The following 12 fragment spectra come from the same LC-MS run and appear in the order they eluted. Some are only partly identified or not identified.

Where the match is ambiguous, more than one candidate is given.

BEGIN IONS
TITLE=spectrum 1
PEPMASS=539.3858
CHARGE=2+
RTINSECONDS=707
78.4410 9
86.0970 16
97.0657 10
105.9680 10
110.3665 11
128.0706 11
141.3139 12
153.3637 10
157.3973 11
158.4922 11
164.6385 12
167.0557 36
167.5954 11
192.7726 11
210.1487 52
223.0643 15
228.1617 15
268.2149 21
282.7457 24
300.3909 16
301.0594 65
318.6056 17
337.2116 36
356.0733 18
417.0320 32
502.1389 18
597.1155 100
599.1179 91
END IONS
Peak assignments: none made
Peptide: unknown

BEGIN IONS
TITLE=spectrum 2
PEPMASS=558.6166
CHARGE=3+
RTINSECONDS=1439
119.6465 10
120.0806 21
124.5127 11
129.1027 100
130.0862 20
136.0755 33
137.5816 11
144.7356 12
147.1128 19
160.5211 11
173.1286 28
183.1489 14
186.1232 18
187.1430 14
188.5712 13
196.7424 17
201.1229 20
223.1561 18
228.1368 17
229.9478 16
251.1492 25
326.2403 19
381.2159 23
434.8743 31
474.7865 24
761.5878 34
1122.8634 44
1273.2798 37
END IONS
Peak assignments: none made
Peptide: unassigned

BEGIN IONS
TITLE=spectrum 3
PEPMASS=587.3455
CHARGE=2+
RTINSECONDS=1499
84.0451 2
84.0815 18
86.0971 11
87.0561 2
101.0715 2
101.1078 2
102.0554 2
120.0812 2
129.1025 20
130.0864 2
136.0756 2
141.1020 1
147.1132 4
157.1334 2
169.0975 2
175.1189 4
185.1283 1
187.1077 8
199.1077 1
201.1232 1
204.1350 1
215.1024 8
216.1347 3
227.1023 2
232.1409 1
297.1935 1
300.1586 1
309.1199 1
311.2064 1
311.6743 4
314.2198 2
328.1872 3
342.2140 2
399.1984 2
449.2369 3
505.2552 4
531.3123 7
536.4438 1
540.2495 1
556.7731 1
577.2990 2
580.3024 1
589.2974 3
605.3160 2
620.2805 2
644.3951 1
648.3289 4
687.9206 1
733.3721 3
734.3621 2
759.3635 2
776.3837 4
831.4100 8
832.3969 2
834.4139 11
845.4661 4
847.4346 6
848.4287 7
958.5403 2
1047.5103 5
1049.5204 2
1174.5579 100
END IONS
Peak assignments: 147.1132 [y1]; 531.3123 [y5]; 644.3951 [y6]; 845.4661 [y8]; 958.5403 [y9]; 216.1347 [b2]; 129.1025 [y1-H2O]; 130.0864 [y1-NH3]; 199.1077 [b2-NH3]; 311.2064 [b3-H2O]; 84.0815 [imm. K-NH3]; 86.0971 [imm. L/I]; 87.0561 [imm. N]; 101.1078 [imm. K]
Peptide: SKLNSLPSVTK (confidence 90%)
Modifications: none
Calculated mass: 1172.6765 Da
Explained intensity: 25%
Backbone bonds with an ion: 5 of 10
Protein match: Uncharacterized protein (CAALFM_C202310WA, A0A1D8PGJ9)
Probably co-isolated: DVLAQAQSGTGK, charge 2, m/z 587.81; its peaks: 204.1350 [y2]; 215.1024 [b2]; 328.1872 [b3]; 449.2369 [y5]; 648.3289 [y7]; 776.3837 [y8]

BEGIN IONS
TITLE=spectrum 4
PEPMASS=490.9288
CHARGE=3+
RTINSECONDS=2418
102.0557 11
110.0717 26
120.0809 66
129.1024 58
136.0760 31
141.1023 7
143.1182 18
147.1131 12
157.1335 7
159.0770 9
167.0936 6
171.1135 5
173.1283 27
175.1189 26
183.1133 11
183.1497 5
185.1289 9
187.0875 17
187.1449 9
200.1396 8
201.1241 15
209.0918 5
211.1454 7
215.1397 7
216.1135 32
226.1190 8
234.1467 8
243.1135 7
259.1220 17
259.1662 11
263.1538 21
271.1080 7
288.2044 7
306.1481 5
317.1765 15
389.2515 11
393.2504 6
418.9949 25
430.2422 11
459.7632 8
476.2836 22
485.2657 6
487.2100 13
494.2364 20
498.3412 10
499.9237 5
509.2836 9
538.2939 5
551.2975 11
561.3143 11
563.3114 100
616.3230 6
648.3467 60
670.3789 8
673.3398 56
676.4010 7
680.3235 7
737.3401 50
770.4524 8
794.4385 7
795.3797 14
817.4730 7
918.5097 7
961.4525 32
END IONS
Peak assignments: 175.1189 [y1]; 288.2044 [y2]; 389.2515 [y3]; 476.2836 [y4]; 563.3114 [y5]; 676.4010 [y6]; 795.3797 [b8]; 226.1190 [b2-NH3]; 120.0809 [imm. F]
Peptide: NKFFGSGGLSSTIR (confidence 90%)
Modifications: none
Calculated mass: 1469.7627 Da
Explained intensity: 24%
Backbone bonds with an ion: 6 of 13
Protein match: Lipid-binding protein (PIL1, A0A1D8PDD1)

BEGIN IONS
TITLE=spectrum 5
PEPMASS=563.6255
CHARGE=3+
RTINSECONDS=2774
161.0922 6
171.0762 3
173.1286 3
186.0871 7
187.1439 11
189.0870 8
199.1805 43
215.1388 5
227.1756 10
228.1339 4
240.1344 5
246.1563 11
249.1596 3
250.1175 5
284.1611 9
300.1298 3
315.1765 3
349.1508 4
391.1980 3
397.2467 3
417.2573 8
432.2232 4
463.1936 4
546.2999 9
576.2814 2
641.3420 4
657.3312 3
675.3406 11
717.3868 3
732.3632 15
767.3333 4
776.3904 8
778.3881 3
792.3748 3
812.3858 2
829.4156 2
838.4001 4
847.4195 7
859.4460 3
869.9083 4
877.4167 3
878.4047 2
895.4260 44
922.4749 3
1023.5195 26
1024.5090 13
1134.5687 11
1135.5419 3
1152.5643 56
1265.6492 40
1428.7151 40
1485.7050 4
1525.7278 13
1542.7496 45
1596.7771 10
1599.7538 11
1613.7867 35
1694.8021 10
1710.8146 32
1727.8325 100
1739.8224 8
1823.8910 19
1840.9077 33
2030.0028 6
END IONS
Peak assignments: none made
Peptide: no peptide assigned

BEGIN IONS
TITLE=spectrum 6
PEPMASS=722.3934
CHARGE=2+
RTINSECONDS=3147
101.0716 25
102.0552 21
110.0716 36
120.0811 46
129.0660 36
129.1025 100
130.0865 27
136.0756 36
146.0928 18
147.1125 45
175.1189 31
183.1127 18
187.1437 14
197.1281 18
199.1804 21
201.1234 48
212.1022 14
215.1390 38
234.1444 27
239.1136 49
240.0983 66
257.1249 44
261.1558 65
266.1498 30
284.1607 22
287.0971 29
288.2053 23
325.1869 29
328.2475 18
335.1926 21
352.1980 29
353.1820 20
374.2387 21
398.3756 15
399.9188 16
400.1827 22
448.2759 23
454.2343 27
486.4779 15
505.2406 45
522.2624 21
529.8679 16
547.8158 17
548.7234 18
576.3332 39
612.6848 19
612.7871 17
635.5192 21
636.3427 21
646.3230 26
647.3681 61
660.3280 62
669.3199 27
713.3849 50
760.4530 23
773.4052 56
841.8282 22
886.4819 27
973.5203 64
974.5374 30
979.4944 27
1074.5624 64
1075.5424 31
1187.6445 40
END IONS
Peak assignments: 147.1125 [y1]; 261.1558 [y2]; 374.2387 [y3]; 886.4819 [y7]; 1187.6445 [y10]; 257.1249 [b3]; 129.1025 [y1-H2O]; 130.0865 [y1-NH3]; 239.1136 [b3-H2O]; 240.0983 [b3-NH3]; 101.0716 [a1]; 713.3849 [p-H2O++]
Peptide: QGATSLNIDK[+42.0106]INK (confidence 60%)

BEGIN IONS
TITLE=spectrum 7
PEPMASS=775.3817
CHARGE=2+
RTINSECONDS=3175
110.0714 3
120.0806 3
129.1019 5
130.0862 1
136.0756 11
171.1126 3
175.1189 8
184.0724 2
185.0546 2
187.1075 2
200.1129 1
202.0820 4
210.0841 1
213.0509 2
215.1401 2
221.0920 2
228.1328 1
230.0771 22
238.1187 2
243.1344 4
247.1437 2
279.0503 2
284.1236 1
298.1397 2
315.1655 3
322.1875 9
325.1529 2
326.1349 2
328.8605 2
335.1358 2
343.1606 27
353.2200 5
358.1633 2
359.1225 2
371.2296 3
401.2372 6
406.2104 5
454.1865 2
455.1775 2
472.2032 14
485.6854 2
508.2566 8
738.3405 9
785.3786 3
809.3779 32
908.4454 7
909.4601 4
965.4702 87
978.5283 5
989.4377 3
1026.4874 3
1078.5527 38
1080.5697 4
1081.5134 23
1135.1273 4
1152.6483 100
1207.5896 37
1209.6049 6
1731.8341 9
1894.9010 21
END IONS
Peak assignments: 175.1189 [y1]; 322.1875 [y2]; 508.2566 [y4]; 738.3405 [y6]; 809.3779 [y7]; 908.4454 [y8]; 965.4702 [y9]; 1078.5527 [y10]; 1207.5896 [y11]; 230.0771 [b2]; 343.1606 [b3]; 472.2032 [b4]; 213.0509 [b2-NH3]; 325.1529 [b3-H2O]; 326.1349 [b3-NH3]; 455.1775 [b4-NH3]; 1081.5134 [b11-H2O]; 202.0820 [a2]; 315.1655 [a3]; 171.1126 [int IG]; 215.1401 [int IE-CO]; 228.1328 [int GVA]; 243.1344 [int IE]; 358.1633 [int DIE]; 120.0806 [imm. F]
Peptide: NDIEIGVATEGEFR (confidence 99%)
Modifications: none
Calculated mass: 1548.7420 Da
Explained intensity: 61%
Backbone bonds with an ion: 10 of 13
Protein match: Proteasome subunit alpha type (SCL1, A0A1D8PJ20)

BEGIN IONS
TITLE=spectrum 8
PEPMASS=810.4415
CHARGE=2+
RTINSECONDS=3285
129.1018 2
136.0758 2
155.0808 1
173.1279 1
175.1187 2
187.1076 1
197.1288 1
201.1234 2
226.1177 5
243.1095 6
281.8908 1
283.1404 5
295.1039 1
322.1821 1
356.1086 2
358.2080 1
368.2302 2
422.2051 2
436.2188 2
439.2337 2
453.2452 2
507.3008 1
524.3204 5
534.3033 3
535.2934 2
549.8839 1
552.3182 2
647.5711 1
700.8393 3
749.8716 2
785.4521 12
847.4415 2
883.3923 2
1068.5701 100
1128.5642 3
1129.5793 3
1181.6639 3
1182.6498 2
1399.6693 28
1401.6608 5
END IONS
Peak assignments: 175.1187 [y1]; 785.4521 [y7]; 1068.5701 [y10]; 1181.6639 [y11]; 439.2337 [b5]; 552.3182 [b6]; 422.2051 [b5-NH3]; 534.3033 [b6-H2O]; 535.2934 [b6-NH3]; 129.1018 [a2]; 524.3204 [a6]; 155.0808 [int GP]; 226.1177 [int PQ]; 283.1404 [int GPQ]
Peptide: GVGPQIPGEPEGTLLR (confidence 90%)
Modifications: none
Calculated mass: 1618.8679 Da
Explained intensity: 65%
Backbone bonds with an ion: 4 of 15
Protein match: Ornithine aminotransferase (CAR2, A0A1D8PL14)

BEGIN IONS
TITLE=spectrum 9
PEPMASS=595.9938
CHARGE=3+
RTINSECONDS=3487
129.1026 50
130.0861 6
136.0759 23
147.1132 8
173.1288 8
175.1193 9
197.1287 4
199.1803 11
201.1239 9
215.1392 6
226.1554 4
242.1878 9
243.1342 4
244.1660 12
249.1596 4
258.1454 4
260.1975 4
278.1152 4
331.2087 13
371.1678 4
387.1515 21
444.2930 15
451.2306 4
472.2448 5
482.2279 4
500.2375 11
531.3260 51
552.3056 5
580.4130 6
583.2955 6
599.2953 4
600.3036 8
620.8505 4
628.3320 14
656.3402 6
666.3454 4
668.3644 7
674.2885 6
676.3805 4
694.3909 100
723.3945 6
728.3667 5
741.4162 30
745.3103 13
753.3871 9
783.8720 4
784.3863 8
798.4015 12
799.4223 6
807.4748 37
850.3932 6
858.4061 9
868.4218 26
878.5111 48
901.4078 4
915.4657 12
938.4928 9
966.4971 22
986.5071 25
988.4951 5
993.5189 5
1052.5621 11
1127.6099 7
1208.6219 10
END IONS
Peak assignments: none made
Peptide: no confident match

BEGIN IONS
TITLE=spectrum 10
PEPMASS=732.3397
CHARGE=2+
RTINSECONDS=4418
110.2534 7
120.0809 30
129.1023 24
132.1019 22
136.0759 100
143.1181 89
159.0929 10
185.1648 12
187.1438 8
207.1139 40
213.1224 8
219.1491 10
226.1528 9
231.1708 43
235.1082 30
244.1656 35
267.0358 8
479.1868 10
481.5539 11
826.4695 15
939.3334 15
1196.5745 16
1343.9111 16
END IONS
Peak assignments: 132.1019 [y1]; 231.1708 [y2]; 235.1082 [b2]; 939.3334 [b9-H2O]; 207.1139 [a2]; 136.0759 [imm. Y]
Peptide: AYAGYDDNSYLVI (confidence 75%)

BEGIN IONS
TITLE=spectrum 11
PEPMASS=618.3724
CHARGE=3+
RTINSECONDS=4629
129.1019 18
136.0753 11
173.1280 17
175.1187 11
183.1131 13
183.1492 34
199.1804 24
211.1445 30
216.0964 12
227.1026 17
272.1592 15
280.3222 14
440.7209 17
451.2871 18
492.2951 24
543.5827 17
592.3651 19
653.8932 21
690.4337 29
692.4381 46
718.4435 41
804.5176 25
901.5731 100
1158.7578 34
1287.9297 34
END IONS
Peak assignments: none made
Peptide: unknown

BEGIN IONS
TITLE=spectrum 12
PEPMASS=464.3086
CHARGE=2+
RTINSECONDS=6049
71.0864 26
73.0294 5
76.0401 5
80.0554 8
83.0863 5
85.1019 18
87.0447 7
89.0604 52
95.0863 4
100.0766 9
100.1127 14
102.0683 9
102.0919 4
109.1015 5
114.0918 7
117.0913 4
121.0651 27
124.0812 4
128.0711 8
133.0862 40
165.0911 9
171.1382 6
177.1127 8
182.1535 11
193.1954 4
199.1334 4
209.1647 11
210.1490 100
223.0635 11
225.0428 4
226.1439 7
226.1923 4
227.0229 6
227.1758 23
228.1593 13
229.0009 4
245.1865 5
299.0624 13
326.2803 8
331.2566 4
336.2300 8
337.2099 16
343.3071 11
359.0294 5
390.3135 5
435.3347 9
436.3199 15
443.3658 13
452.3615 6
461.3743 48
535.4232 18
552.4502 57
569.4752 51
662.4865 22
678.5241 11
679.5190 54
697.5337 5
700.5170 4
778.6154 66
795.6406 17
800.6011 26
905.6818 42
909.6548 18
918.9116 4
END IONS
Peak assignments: none made
Peptide: no peptide assigned

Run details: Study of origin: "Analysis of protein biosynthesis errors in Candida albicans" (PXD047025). Taxonomy: Candida albicans. The study develops mass spectrometry and bioinformatics pipelines to detect low-level amino acid misincorporation across the Candida albicans proteome. It compares a wild-type strain with an engineered strain that misincorporates leucine at high levels at CUG codons. Each lysate was split into 8 gel fractions, and the fractions were reinjected using exclusion lists. Experimental condition: strain: T0; genotype: wild type; material: cells; medium: YPD; time: exponential phase (OD 1.0-1.5). Proteins were proteolysed with trypsin. MS/MS acquired on Q Exactive.